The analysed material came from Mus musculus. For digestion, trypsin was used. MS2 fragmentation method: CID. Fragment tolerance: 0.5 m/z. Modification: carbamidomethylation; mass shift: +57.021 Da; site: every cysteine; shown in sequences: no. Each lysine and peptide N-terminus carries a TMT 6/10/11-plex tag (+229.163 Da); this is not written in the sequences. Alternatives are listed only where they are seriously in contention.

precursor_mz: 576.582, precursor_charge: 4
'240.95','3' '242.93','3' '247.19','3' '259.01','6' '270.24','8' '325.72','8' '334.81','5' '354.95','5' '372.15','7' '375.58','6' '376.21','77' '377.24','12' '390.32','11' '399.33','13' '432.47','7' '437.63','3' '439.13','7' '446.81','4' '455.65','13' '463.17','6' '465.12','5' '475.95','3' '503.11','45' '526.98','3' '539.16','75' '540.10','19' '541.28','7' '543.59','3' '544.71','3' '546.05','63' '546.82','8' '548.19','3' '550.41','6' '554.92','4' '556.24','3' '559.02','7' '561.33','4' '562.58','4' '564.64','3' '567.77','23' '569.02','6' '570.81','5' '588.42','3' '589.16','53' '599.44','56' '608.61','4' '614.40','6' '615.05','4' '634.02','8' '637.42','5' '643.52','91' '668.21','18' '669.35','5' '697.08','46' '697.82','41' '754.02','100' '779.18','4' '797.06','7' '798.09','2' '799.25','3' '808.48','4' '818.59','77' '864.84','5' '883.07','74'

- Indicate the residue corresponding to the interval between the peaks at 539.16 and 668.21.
  The two peaks differ by 129.05; this matches glutamate (E), residue mass 129.04.

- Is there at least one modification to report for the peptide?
  None.

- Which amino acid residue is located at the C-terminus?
  Residue: lysine (K).

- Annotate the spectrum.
  * 376.21 = y(1)
* 377.24 = y(1) 13C
* 399.33 = y(4)^2+
* 455.65 = y(5)^2+
* 539.16 = y(2)
* 540.10 = y(2) 13C
* 599.44 = b(8)^2+
* 668.21 = y(3)
* 669.35 = y(3) 13C
* 697.08 = b(10)^2+
* 754.02 = b(11)^2+
* 818.59 = b(12)^2+
* 883.07 = b(13)^2+

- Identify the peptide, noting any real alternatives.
  MDELRPLIPVLEEYK
Certainty: firm, 99%
Alternatives: n/a

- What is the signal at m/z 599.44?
  At m/z 599.44 the ion is b(8)^2+, which denotes the first 8 residues (MDELRPLI), charge 2+.

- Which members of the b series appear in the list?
  b8, b10, b11, b12 and b13.